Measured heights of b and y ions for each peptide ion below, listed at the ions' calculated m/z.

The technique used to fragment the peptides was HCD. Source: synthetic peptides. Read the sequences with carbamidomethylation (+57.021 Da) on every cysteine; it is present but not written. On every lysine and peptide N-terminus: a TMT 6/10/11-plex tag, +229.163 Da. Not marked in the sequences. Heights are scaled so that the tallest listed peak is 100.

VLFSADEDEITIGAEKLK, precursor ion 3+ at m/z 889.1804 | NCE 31
329.239 ... 100 = b1+
376.276 ... 100 = y1+
442.323 ... 40 = b2+
489.360 ... 20 = y2+
552.363 ... 20 = y6++
589.391 ... 20 = b3+
659.429 ... 20 = y8++
780.492 ... 40 = y10++
862.487 ... 20 = b6+
902.527 ... 40 = y12++
1039.075 ... 40 = y15++
1103.719 ... 60 = y6+
1106.557 ... 20 = b8+
1112.609 ... 40 = y16++
1169.151 ... 40 = y17++
1235.599 ... 40 = b9+

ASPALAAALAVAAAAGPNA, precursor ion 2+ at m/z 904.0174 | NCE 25
301.151 ... 82 = y3+
358.172 ... 79 = y4+
429.209 ... 100 = y5+
500.246 ... 52 = y6+
571.283 ... 32 = y7+
882.525 ... 45 = b8+
1066.646 ... 59 = b10+
1165.714 ... 48 = b11+
1236.751 ... 84 = b12+
1307.788 ... 70 = b13+
1378.826 ... 100 = b14+
1449.863 ... 32 = b15+
1506.884 ... 36 = b16+

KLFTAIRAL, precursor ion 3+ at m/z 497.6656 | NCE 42
132.102 ... 16 = y1+
203.139 ... 10 = y2+
294.218 ... 35 = b1++
350.760 ... 25 = b2++
359.240 ... 10 = y3+
424.294 ... 39 = b3++
472.324 ... 7 = y4+
474.818 ... 79 = b4++
510.336 ... 100 = b5++
543.361 ... 15 = y5+
566.878 ... 28 = b6++
587.428 ... 5 = b1+
644.409 ... 20 = y6+
644.929 ... 2 = b7++
700.512 ... 2 = b2+
791.477 ... 25 = y7+
847.581 ... 1 = b3+
904.561 ... 18 = y8+
948.628 ... 2 = b4+
1019.665 ... 4 = b5+

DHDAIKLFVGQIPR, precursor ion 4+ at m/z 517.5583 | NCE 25
175.119 ... 1 = y1+
241.632 ... 7 = b2++
257.161 ... 1 = y4++
272.172 ... 7 = y2+
285.672 ... 2 = y5++
299.145 ... 26 = b3++
334.664 ... 35 = b4++
335.206 ... 5 = y6++
345.197 ... 2 = b1+
380.226 ... 100 = b6+++
385.256 ... 7 = y3+
391.206 ... 8 = b5++
408.740 ... 1 = y7++
417.920 ... 94 = b7+++
466.943 ... 25 = b8+++
482.256 ... 4 = b2+
499.966 ... 14 = b9+++
513.314 ... 13 = y4+
561.659 ... 2 = b11+++
569.835 ... 15 = b6++
570.336 ... 75 = y5+
597.283 ... 3 = b3+
626.377 ... 14 = b7++
643.911 ... 27 = y9++
668.320 ... 8 = b4+
669.404 ... 53 = y6+
699.911 ... 15 = b8++
735.972 ... 7 = y11++
749.445 ... 5 = b9++
777.956 ... 2 = b10++
793.485 ... 2 = y12++
816.473 ... 22 = y7+
841.985 ... 2 = b11++
929.557 ... 9 = y8+

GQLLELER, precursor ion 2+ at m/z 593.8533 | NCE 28
175.119 ... 100 = y1+
287.192 ... 8 = b1+
304.162 ... 4 = y2+
415.250 ... 9 = b2+
417.246 ... 38 = y3+
528.334 ... 16 = b3+
546.288 ... 3 = y4+
641.418 ... 18 = b4+
659.372 ... 5 = y5+
770.461 ... 42 = b5+
883.545 ... 12 = b6+
900.515 ... 3 = y7+
1012.588 ... 29 = b7+